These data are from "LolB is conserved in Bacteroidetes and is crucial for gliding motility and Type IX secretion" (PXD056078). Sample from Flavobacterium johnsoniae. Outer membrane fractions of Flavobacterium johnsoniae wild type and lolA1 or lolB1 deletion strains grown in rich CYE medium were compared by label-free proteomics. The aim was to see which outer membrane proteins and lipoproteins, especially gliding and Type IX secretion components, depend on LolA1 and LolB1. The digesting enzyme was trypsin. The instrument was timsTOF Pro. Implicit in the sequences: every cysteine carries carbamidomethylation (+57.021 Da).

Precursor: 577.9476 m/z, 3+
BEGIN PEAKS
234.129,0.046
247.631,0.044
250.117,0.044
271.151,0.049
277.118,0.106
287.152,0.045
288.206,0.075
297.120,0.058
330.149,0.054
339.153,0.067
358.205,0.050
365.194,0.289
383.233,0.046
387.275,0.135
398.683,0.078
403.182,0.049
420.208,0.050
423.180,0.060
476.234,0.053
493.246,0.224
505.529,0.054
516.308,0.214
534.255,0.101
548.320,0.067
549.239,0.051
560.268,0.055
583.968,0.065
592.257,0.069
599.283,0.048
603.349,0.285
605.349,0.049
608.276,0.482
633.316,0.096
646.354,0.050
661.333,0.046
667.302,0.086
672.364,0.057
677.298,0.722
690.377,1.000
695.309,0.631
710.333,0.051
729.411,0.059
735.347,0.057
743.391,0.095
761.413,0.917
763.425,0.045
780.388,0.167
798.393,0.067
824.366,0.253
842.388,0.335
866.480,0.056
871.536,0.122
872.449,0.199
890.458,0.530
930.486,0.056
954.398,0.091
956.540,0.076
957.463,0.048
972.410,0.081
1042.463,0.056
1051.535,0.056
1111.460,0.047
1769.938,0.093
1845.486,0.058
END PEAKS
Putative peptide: HNLQDSFEASSEVLR - 99%
Modified residues: none; Molecular formula: C73H114N22O27; Calculated monoisotopic mass: 1730.8224 Da; Precursor error: -0.8 ppm; Explained intensity: 73%; Bond coverage: 11 of 14; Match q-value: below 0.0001; Measured neutral mass: 1730.821 Da; Order not shown by the fragments: H1-L3, L14-R15
What each peak is:
* 277.118 = internal-FE
* 288.206 = y(2)
* 339.153 = b(6)-H2O++
* 365.194 = b(3)
* 387.275 = y(3)
* 403.182 = internal-SSEV
* 476.234 = b(4)-NH3
* 493.246 = b(4)
* 516.308 = y(4)
* 603.349 = y(5)
* 608.276 = b(5)
* 672.364 = y(6)-H2O
* 677.298 = b(6)-H2O
* 690.377 = y(6)
* 695.309 = b(6)
* 743.391 = y(7)-H2O
* 761.413 = y(7)
* 824.366 = b(7)-H2O
* 842.388 = b(7)
* 872.449 = y(8)-H2O
* 890.458 = y(8)
* 954.398 = b(8)-NH3
* 1042.463 = b(9)
* 1111.460 = b(10)-H2O